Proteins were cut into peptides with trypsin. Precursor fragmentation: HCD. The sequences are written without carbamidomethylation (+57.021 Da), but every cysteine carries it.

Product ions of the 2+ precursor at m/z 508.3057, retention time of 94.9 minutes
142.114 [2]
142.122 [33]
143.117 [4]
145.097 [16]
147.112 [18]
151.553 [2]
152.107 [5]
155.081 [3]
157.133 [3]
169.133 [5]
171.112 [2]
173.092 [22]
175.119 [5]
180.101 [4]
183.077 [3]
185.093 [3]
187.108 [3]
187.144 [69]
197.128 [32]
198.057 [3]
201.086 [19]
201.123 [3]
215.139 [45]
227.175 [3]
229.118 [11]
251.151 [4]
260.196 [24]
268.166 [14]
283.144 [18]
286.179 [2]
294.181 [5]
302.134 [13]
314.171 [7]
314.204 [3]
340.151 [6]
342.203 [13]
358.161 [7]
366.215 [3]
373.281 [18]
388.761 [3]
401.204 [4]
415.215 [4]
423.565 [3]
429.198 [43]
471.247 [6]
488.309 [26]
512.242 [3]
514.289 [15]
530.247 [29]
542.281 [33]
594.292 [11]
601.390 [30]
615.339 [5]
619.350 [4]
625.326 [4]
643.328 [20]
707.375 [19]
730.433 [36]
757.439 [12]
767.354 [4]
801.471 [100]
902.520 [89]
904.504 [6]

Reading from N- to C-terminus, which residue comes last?
K (lysine).

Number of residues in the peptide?
9 amino acid residues.

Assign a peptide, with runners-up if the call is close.
ITAEIDIIK (0.99)

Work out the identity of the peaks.
145.097 = internal-TA-CO, 147.112 = y1+, 155.081 = internal-TA-H2O, 173.092 = internal-TA, 183.077 = internal-AE-H2O, 187.144 = a2+, 197.128 = b2-H2O+, 201.086 = internal-AE, 201.123 = internal-ID-CO, 215.139 = b2+, 227.175 = internal-II, 229.118 = internal-ID, 260.196 = y2+, 268.166 = b3-H2O+, 286.179 = b3+, 302.134 = internal-TAE, 314.171 = internal-AEI, 340.151 = internal-EID-H2O, 342.203 = internal-IDI, 358.161 = internal-EID, 373.281 = y3+, 415.215 = b4+, 429.198 = internal-AEID, 471.247 = internal-EIDI, 488.309 = y4+, 601.390 = y5+, 625.326 = b6-H2O+, 643.328 = b6+, 730.433 = y6+, 801.471 = y7+, 902.520 = y8+

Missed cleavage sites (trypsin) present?
It has none.

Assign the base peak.
m/z 801.471 is assigned as y7+, that is, the last 7 residues (AEIDIIK), charge 1+.